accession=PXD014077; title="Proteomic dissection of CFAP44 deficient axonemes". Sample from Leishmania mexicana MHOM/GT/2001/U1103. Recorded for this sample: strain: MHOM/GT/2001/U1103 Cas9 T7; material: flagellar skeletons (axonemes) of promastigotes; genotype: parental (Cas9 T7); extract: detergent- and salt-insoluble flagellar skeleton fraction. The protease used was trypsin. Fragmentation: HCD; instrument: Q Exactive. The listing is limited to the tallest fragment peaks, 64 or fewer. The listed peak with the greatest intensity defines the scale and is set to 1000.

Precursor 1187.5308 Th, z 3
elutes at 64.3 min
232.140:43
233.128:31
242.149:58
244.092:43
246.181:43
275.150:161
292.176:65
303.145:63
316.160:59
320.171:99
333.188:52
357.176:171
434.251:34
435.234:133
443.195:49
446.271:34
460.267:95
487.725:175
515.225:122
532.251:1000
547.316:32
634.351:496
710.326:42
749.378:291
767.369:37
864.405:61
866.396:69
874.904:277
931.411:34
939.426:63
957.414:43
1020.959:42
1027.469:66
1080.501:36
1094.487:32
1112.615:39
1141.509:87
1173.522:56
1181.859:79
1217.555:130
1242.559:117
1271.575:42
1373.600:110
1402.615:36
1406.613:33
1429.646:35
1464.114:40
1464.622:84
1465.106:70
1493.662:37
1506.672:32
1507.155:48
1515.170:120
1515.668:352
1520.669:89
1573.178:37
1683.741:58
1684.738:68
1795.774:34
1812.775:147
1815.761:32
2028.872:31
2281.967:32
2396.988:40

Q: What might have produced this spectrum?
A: RYPN(deam)GNRDSVGAMLTDEYFMTNYDDSTITGR
Confidence: 99%

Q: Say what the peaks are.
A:
532.251 → b4
634.351 → y6
1515.668 → y27²⁺ iso1
749.378 → y7
874.904 → b16²⁺
487.725 → b8²⁺
1812.775 → y15
1217.555 → b11
515.225 → b4-NH3
1515.170 → y27²⁺
1242.559 → y11
1373.600 → y12
320.171 → b2
1520.669 → y13
1141.509 → y10
1464.622 → b25²⁺ iso1
1181.859 → precursor-NH3³⁺
866.396 → b16-NH3²⁺
1684.738 → b30-H2O²⁺
1027.469 → y9
292.176 → a2
939.426 → b17²⁺
303.145 → b2-NH3
864.405 → y8
316.160 → y3-NH3
1683.741 → y14
333.188 → y3
957.414 → b8-NH3
232.140 → y2
710.326 → b13²⁺
1271.575 → b12-NH3
1020.959 → b18²⁺
1464.114 → b25²⁺
1402.615 → b13-NH3
1429.646 → y25²⁺
446.271 → y4
1406.613 → b24²⁺
547.316 → y5
1094.487 → b19²⁺

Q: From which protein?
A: Flagellum targeting protein kharon1 (LMXM_36_5850, E9AU20), residues 85 to 115.

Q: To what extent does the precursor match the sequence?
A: Compared with the calculated m/z (1187.5279), the error amounts to +2.4 ppm.

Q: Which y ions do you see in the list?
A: y2, y3, y4, y5, y6, y7, y8, y9, y10, y11, y12, y13, y14, y15, y25 and y27.